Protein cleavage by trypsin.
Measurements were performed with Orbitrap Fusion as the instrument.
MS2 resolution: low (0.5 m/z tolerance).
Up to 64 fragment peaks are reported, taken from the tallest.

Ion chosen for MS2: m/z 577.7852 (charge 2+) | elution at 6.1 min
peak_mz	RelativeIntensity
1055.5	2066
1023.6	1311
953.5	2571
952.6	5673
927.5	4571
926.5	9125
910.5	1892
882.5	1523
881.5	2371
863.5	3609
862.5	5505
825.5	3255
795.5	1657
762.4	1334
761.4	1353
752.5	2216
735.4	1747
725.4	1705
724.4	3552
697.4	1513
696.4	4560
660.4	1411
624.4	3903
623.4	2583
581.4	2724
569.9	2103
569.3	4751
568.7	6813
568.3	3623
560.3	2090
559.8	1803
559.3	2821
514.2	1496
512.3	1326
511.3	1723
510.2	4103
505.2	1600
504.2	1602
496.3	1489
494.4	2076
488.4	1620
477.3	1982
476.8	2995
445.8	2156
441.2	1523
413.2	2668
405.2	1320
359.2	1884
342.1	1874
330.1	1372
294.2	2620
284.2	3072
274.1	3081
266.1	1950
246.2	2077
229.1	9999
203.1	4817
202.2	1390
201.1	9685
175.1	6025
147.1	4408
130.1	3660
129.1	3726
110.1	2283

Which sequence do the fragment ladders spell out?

The precursor sits at m/z 577.7852 with charge 2+, so the neutral mass is 1153.556 Da.

Reading the y ions from the C-terminus, with water plus a proton (19.018) as the start:
y1 147.1: +128.1 = K/Q
y2 294.2: +147.1 = a mass that would fit F, or M(+15.99)
y4 510.2: +216.0 = a gap that may be D + T, or E + S (this step gives no order)
y5 623.4: +113.2 = L/I
y6 724.4: +101.0 = T
y7 825.5: +101.1 = T
y8 926.5: +101.0 = T
y9 1055.5: +129.0 = E
The last y ion falls 99.1 short of MH+, which corresponds to V

b ladder, starting at 1.007 for a proton, read from the N-terminus:
b2 229.1: +228.1 = a gap that may be D + L/I, or E + V, or M + P, or N + N (this step gives no order)
b3 330.1: +101.0 = T

That gives VETTTL[gap 216.0][gap 147.1](K/Q); these steps do not settle the rest. Mass does not tell L from I, so L stands for either.

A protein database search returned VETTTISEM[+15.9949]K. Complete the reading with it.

Gap 216.0 -> SE (216.075)
Gap 147.1 -> M[+15.9949] (147.035)
Whole peptide: calculated 1153.554 Da, measured 1153.556.

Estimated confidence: almost certain, 99%
Marked peaks: 147.1 (y1); 294.2 (y2); 510.2 (y4); 623.4 (y5); 724.4 (y6); 825.5 (y7); 926.5 (y8); 1055.5 (y9); 229.1 (b2); 330.1 (b3); 129.1 (y1-H2O); 405.2 (y3-H2O); 413.2 (b4-H2O); 514.2 (b5-H2O); 201.1 (a2); 504.2 (a5); 568.7 (precursor-H2O^2); 511.3 (y4 isotope); 725.4 (y6 isotope); 927.5 (y8 isotope)